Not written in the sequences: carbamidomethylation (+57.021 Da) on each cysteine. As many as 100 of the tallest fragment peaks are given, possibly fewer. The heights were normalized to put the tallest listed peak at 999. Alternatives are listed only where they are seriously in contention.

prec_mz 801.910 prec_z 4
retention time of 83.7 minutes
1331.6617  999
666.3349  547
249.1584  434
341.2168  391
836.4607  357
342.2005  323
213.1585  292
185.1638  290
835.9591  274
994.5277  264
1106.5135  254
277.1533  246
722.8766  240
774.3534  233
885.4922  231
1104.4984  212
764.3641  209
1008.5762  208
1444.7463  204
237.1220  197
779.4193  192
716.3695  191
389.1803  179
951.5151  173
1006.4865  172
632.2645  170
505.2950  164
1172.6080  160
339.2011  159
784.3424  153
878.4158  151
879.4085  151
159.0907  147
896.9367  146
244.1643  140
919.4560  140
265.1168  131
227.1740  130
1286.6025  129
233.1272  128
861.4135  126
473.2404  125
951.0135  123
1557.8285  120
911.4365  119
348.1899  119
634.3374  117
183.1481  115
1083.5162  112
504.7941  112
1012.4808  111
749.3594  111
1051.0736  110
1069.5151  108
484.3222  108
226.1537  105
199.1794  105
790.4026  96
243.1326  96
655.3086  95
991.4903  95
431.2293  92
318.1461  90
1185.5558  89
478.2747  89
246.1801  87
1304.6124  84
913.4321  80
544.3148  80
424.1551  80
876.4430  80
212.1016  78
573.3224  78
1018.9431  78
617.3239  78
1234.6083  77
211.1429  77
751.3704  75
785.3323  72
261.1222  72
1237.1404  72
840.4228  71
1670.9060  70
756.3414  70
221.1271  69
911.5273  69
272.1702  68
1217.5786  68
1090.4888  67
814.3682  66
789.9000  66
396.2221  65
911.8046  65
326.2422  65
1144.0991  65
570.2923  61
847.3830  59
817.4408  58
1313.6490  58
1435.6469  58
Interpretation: VLEMPYQGGELSMVILLPKDIEDESTGLK (secure)
Share of listed intensity explained: 56% | Species: Mus musculus | Precursor neutral mass: 3203.611 Da
Ions assigned:
505.2950 → y5
634.3374 → y6
749.3594 → y7
991.4903 → y9
1106.5135 → y10
1234.6083 → y11
1331.6617 → y12
666.3349 → y12^2
1444.7463 → y13
722.8766 → y13^2
1557.8285 → y14
779.4193 → y14^2
1670.9060 → y15
835.9591 → y15^2
885.4922 → y16^2
951.0135 → y17^2
994.5277 → y18^2
1051.0736 → y19^2
1144.0991 → y21^2
1172.6080 → y22^2
213.1585 → b2
342.2005 → b3
473.2404 → b4
570.2923 → b5
861.4135 → b7
1104.4984 → b10
1217.5786 → b11
1304.6124 → b12
1435.6469 → b13
1313.6490 → y12-18
1286.6025 → b12-18
185.1638 → a2
183.1481 → internal-LP-28
199.1794 → internal-IL-28
211.1429 → internal-LP
226.1537 → internal-PK
227.1740 → internal-IL
233.1272 → internal-PY-28
243.1326 → internal-LE
261.1222 → internal-PY
318.1461 → internal-SMV
326.2422 → internal-VIL
389.1803 → internal-PYQ
431.2293 → internal-LSMV
632.2645 → internal-PYQGGE
836.4607 → y15^2 isotope
951.5151 → y17^2 isotope

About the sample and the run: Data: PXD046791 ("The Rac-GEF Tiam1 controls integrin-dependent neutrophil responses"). Material from Mus musculus was analysed. The study asks how the Rac-GEF Tiam1 controls neutrophil adhesion, migration and effector responses. Proteins binding nucleotide-free GST-Rac1-G15A were pulled down from fMLP-stimulated wild type and Tiam1 knockout mouse neutrophils and identified by mass spectrometry. Sample details: material: neutrophils; treatment: fMLP; bait GST-Rac1-G15A; extract: GST-Rac1-G15A pull-down, high-pH reversed-phase fractions. Proteins were digested with trypsin. Fragmentation: HCD; instrument: Orbitrap Fusion Lumos.